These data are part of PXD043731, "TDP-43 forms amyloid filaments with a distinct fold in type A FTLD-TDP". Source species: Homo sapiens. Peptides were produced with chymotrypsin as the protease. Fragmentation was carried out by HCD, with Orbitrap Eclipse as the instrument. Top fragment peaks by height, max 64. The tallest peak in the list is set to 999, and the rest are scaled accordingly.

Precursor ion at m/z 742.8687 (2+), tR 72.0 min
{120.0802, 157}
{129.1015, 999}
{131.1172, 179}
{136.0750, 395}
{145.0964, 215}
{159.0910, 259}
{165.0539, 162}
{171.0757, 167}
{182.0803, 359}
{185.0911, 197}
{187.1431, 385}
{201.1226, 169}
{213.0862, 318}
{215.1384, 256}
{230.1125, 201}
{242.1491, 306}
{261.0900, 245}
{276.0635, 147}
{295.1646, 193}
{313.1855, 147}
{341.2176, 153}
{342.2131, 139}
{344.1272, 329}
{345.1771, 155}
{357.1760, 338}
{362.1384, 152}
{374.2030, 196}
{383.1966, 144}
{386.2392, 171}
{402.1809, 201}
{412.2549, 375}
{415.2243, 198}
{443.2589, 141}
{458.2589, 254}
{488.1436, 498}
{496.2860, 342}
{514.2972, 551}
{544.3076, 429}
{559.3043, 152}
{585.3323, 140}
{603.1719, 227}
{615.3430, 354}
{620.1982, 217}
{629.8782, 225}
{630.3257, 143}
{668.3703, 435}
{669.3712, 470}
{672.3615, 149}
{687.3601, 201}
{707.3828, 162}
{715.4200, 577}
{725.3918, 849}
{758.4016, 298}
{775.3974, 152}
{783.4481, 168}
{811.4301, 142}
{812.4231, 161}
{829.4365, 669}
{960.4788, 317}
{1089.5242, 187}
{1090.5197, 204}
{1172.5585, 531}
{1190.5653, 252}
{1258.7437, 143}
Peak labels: 182.08 = y1 +Y; 295.16 = y2 +I; 345.18 = b3 +TDK; 458.26 = b4 +I; 559.30 = b5 +T; 687.36 = b6 +Q; 758.40 = b7 +A; 829.44 = b8 +A; 415.22 = b8^2; 960.48 = b9 +M; 1089.52 = b10 +E; 1190.57 = b11 +T; 811.43 = b8-H2O; 1172.56 = b11-H2O; 344.13 = int MET-H2O; 362.14 = int MET; 402.18 = int QAAM; 136.08 = immonium Y; 1090.52 = b10 M+1
What it could be:
1) TDKITQAAMETIY (99%)
Mods: none | Formula: C64H105N15O23S | Calculated mass: 1483.7228 Da | Error: +0.0 ppm | Share of listed intensity explained: 29% | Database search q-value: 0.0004 | Protein: Protein RUFY3 (RUFY3, Q7L099) | Precursor neutral mass: 1483.723 Da | Stretches of unproven order: T1-K3